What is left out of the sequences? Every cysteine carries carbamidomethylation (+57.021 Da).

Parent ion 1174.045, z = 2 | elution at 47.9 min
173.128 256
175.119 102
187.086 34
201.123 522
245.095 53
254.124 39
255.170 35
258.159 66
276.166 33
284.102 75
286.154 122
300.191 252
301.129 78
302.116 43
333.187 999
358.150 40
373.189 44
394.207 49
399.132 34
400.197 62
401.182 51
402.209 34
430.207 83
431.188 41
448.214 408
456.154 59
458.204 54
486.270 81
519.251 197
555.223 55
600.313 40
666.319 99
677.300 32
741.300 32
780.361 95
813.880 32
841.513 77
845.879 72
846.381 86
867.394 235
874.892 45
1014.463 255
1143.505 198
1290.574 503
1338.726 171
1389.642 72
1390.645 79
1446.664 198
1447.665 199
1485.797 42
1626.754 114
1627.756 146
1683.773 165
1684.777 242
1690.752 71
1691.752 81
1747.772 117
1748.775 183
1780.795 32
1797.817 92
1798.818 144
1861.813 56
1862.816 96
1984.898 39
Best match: TVVWNGPM(ox)GVFEFSNFAN(deam)GTR
Certainty: confident, 98%
Molecular formula: C106H151N27O32S
Theoretical neutral mass: 2346.0739 Da
Share of listed intensity explained: 88%
Source protein: Phosphoglycerate kinase (pgk, A3DBQ0)
Location: 316-336
Peak identities: [(175.119, "y1"), (276.166, "y2"), (333.187, "y3"), (448.214, "y4"), (519.251, "y5"), (666.319, "y6"), (780.361, "y7"), (867.394, "y8"), (1014.463, "y9"), (1143.505, "y10"), (1290.574, "y11"), (1389.642, "y12"), (1446.664, "y13"), (1690.752, "y15"), (845.879, "y15++"), (1747.772, "y16"), (1861.813, "y17"), (201.123, "b2"), (300.191, "b3"), (486.270, "b4"), (600.313, "b5"), (430.207, "y4-H2O"), (431.188, "y4-NH3"), (1626.754, "y15-CH4SO"), (813.880, "y15-CH4SO++"), (1683.773, "y16-CH4SO"), (1797.817, "y17-CH4SO"), (173.128, "a2"), (245.095, "internal PM(ox)"), (258.159, "internal VW-CO"), (286.154, "internal VW"), (301.129, "internal WN"), (302.116, "internal GPM(ox)"), (358.150, "internal WNG"), (400.197, "internal VWN"), (401.182, "internal PM(ox)GV"), (846.381, "y15++ iso1"), (1390.645, "y12 iso1"), (1447.665, "y13 iso1"), (1627.756, "y15-CH4SO iso1"), (1684.777, "y16-CH4SO iso1"), (1691.752, "y15 iso1"), (1748.775, "y16 iso1"), (1798.818, "y17-CH4SO iso1"), (1862.816, "y17 iso1")]

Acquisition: Experimental condition: organism: SEM1b microbial consortium (Ruminiclostridium thermocellum, Coprothermobacter proteolyticus, Methanothermobacter thermautotrophicus and others); material: cells from culture; medium: spruce cellulose medium; time: 18 h. Digest: trypsin. Peptides were fragmented with HCD and the spectra were recorded on Q Exactive.